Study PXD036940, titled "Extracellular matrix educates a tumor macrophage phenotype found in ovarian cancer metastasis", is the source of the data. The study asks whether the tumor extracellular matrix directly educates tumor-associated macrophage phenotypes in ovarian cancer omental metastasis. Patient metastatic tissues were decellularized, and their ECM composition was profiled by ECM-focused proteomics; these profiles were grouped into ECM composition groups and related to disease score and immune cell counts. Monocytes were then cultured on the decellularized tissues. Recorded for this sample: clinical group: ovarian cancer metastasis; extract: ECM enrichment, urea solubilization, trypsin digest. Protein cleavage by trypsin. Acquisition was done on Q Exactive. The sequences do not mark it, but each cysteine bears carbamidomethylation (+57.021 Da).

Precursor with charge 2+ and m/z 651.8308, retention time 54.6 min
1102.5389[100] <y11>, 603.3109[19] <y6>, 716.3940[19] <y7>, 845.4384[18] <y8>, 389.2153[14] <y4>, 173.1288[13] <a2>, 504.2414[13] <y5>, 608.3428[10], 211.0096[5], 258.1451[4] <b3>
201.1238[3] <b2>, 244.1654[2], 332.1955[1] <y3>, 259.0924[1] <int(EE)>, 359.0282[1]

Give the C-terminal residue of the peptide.
K (lysine).

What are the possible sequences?
SIGAEEIVDGNAK
ID confidence: high, 99%

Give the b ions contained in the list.
b2 and b3.

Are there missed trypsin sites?
Zero.

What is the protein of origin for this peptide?
Alpha-actinin-4 (ACTN4, O43707), residues 128 to 140.